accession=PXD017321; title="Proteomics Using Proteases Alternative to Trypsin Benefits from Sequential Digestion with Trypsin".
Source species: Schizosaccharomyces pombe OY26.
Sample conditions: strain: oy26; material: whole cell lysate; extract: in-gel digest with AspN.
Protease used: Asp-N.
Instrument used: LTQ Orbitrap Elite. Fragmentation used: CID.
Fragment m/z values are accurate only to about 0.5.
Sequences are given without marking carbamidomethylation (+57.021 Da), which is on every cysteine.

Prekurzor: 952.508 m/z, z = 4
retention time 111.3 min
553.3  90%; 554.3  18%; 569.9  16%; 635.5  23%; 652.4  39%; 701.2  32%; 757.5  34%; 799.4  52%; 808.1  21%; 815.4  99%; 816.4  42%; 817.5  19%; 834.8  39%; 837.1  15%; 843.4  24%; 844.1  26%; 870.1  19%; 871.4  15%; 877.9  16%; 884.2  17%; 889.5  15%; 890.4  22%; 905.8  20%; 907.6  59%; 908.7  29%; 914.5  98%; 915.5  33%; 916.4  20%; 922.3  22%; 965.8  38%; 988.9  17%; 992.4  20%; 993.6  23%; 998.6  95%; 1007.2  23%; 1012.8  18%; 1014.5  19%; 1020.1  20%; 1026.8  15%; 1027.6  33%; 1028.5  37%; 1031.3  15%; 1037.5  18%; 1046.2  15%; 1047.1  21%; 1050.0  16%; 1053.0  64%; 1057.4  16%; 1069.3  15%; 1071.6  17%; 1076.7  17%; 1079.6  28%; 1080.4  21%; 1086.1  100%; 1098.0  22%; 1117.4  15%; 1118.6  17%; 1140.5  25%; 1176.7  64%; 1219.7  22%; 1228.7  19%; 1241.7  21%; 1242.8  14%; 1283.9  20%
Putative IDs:
1) DEICHLLTRMMLTAKPNPNDSKTLLVYVPPLRA (prob. 99%)
Modifications: only the fixed ones
Theoretical neutral mass: 3806.0045 Da
Explained intensity: 36%
Bonds covered: 12 of 32
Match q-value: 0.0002
Neutral mass: 3806.003 Da
Stretches of unproven order: D1-R9, M10-L12, A14-K15, P16-N19, D20-S21, T23-L24, P29-A33
Fragment matches:
m/z 553.3: y(5)
m/z 652.4: y(6)
m/z 815.4: y(7)
m/z 914.5: y(8)
m/z 1027.6: y(9)
m/z 1241.7: y(11)
m/z 569.9: b(9)++
m/z 757.5: b(12)++
m/z 808.1: b(13)++
m/z 907.6: b(15)++
m/z 1118.6: b(19)++
m/z 1219.7: b(21)++
m/z 1283.9: b(22)++
m/z 843.4: b(14)++ or y(15)++
m/z 554.3: y(5) 13C
m/z 816.4: y(7) 13C
m/z 915.5: y(8) 13C
m/z 1242.8: y(11) 13C